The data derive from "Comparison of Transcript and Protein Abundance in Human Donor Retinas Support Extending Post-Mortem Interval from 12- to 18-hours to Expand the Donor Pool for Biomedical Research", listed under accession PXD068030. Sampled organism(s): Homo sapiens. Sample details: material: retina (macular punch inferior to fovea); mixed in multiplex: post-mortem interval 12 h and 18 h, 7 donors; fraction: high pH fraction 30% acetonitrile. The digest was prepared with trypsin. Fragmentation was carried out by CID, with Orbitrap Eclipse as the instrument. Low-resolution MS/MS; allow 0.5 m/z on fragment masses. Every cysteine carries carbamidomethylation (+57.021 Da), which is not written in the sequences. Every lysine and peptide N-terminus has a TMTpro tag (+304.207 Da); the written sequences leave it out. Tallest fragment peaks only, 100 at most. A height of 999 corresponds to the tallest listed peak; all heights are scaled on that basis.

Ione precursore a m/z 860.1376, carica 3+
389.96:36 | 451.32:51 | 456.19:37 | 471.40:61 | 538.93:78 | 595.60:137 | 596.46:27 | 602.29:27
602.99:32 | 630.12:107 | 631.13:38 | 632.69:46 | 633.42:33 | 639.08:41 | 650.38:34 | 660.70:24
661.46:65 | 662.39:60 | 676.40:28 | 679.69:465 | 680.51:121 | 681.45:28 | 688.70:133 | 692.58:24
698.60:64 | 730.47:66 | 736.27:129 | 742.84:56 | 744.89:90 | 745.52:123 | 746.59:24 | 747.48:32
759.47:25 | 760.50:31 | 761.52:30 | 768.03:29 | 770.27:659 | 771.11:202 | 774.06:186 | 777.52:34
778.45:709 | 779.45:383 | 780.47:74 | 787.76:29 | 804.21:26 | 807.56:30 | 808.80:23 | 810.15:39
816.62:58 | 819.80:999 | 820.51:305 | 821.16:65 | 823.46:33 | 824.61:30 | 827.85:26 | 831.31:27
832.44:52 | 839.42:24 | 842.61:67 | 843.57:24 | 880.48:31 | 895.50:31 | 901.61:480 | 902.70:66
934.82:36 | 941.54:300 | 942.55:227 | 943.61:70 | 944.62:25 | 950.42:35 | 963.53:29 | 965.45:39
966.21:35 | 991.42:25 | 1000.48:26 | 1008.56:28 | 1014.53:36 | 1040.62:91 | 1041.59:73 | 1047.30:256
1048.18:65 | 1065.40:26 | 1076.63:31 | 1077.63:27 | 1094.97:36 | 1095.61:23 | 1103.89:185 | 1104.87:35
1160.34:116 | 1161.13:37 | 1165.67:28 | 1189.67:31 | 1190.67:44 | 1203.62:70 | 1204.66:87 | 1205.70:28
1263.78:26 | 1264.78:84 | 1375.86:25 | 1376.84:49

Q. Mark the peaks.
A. {"451.32": "y1+", "595.60": "b8++", "630.12": "b9-H2O++", "676.40": "b3+", "679.69": "b10-H2O++", "688.70": "b10++", "770.27": "b11++", "778.45": "y4+", "779.45": "y4+ iso1", "819.80": "b12++", "823.46": "b4+", "880.48": "b5+", "941.54": "y5+", "942.55": "y5+ iso1", "1040.62": "y6+", "1041.59": "y6+ iso1", "1076.63": "b7+", "1077.63": "b7+ iso1", "1189.67": "b8+", "1203.62": "y7+", "1375.86": "b10+"}

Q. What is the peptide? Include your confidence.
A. EEIFGPVLSVYVYPDDK
Estimated confidence: firm, 99%

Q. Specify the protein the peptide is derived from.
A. Delta-1-pyrroline-5-carboxylate dehydrogenase, mitochondrial (ALDH4A1, P30038), residues 446 to 462.